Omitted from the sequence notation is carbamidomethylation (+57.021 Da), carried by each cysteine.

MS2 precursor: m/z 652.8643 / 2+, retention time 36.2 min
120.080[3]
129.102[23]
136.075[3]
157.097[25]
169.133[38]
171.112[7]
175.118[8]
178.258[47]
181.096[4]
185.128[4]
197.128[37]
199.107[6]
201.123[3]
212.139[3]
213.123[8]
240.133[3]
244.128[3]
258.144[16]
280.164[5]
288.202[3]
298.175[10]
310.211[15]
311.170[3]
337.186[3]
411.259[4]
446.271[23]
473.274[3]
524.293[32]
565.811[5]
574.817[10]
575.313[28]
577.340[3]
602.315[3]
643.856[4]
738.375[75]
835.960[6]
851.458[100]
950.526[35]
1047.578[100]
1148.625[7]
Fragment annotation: 175.118: y1 +R | 446.271: y4 +GLT | 575.313: y5 +E | 738.375: y6 +Y | 851.458: y7 +L | 950.526: y8 +V | 1047.578: y9 +P | 524.293: y9^2 | 1148.625: y10 +T | 574.817: y10^2 | 157.097: b2 +GV | 258.144: b3 +T | 565.811: y10-18^2 | 240.133: b3-18 | 337.186: b4-18 | 129.102: a2 | 643.856: p-18^2 | 169.133: int. PV-28 | 171.112: int. GL | 181.096: int. TP-18 | 197.128: int. PV | 199.107: int. TP | 201.123: int. VT | 280.164: int. VTP-18 | 298.175: int. VTP | 310.211: int. PVL | 411.259: int. TPVL | 473.274: int. PVLY | 602.315: int. PVLYE | 136.075: imm. Y
Putative IDs:
* GVTPVLYEGLTR: 0.99
Mods: none; Chemical formula: C59H97N15O18; Intensity explained: 88%; Order not shown by the fragments: G1-V2, G9-T11

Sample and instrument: The peptides come from proteins digested with trypsin. Data were collected with HCD fragmentation on Orbitrap Fusion Lumos.